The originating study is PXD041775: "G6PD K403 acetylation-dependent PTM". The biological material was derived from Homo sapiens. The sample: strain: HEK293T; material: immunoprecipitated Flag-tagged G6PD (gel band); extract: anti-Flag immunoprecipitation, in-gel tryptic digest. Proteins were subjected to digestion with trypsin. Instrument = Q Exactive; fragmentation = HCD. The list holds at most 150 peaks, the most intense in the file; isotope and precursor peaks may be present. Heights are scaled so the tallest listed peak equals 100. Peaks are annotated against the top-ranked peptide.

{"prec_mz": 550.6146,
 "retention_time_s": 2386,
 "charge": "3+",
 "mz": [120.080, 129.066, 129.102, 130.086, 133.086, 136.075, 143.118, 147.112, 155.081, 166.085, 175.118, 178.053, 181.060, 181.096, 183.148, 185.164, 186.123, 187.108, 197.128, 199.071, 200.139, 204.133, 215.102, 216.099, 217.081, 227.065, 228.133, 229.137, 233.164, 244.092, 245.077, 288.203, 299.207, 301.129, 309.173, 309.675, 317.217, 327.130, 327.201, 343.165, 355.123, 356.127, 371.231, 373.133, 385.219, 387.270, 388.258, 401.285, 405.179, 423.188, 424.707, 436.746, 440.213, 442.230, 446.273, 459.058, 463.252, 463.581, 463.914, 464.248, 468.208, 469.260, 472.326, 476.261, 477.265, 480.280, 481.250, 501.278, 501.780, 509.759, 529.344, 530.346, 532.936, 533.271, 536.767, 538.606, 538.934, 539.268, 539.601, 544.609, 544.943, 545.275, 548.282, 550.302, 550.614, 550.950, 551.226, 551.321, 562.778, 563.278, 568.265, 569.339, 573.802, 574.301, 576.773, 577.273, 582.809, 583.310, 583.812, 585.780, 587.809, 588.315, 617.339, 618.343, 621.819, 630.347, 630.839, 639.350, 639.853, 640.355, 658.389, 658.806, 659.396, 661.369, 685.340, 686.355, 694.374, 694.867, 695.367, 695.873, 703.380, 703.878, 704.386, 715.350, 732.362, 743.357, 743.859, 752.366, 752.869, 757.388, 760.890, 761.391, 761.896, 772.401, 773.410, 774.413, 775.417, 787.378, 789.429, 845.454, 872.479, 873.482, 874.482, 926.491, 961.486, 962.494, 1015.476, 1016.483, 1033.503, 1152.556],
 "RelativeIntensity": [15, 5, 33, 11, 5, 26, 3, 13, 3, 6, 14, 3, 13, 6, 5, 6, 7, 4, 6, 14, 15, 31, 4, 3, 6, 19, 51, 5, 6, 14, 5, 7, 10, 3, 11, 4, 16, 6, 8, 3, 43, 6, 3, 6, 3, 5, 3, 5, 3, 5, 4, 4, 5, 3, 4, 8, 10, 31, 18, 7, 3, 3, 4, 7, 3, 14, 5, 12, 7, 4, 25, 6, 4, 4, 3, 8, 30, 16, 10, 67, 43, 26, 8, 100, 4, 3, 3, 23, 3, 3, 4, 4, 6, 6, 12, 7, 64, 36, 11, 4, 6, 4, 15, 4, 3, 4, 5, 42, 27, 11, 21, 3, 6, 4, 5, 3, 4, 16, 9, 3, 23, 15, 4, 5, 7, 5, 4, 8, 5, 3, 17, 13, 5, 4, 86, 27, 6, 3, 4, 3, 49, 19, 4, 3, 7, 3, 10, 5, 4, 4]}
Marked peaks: 544.61 [precursor-H2O³⁺]; 582.81 [y9²⁺]; 355.12 [b3-H2O]; 544.94 [precursor-H2O³⁺+i]; 639.35 [y10²⁺]; 583.31 [y9²⁺+i]; 129.10 [y1-H2O]; 204.13 [y2]; 639.85 [y10²⁺+i]; 545.28 [precursor-H2O³⁺+2i]; 136.08 [immonium Y]; 703.38 [y11²⁺]; 227.07 [b2-H2O]; 760.89 [y12²⁺]; 694.87 [y11-NH3²⁺]; 317.22 [y3]; 703.88 [y11²⁺+i]; 617.34 [y5]; 244.09 [int(DQ)]; 480.28 [y4]; 761.39 [y12²⁺+i]; 147.11 [y1]; 501.28 [y8²⁺]; 576.77 [b9-H2O²⁺]; 309.17 [y5²⁺]; 640.36 [y10²⁺+2i]; 583.81 [y9²⁺+2i]; 130.09 [y1-NH3]; 299.21 [y3-H2O]; 463.25 [y4-NH3]; 1015.48 [b8-H2O]; 695.37 [y11-NH3²⁺+i]; 752.37 [b12²⁺]; 548.28 [int(YRID)]; 186.12 [y2-H2O]; 732.36 [y6]; 501.78 [y8²⁺+i]; 577.27 [b9-H2O²⁺+i]; 373.13 [b3]; 217.08 [a2]; 573.80 [y9-H2O²⁺]; 356.13 [b3-H2O+i]; 574.30 [y9-H2O²⁺+i]; 1016.48 [b8-H2O+i]; 752.87 [b12²⁺+i]; 743.36 [b12-H2O²⁺]; 245.08 [b2]; 630.84 [y10-NH3²⁺]; 761.90 [y12²⁺+2i]; 187.11 [y2-NH3]; 585.78 [b9²⁺]; 630.35 [y10-H2O²⁺]; 704.39 [y11²⁺+2i]; 694.37 [y11-H2O²⁺]; 309.68 [y5²⁺+i]; 743.86 [b12-H2O²⁺+i]; 618.34 [y5+i]; 550.61 [precursor³⁺]; 550.95 [precursor³⁺+i]; 695.87 [y11-NH3²⁺+2i]; 301.13 [int(HY)]; 468.21 [b4-H2O]; 216.10 [int(DQ-CO)]; 845.45 [y7]; 385.22 [int(RID)]
Peptide call: EDQIYRIDHYLGK [99%]
PTMs: none
Chemical formula: C74H112N20O23
Source protein: Glucose-6-phosphate 1-dehydrogenase (G6PD, P11413)
Protein's organism: Homo sapiens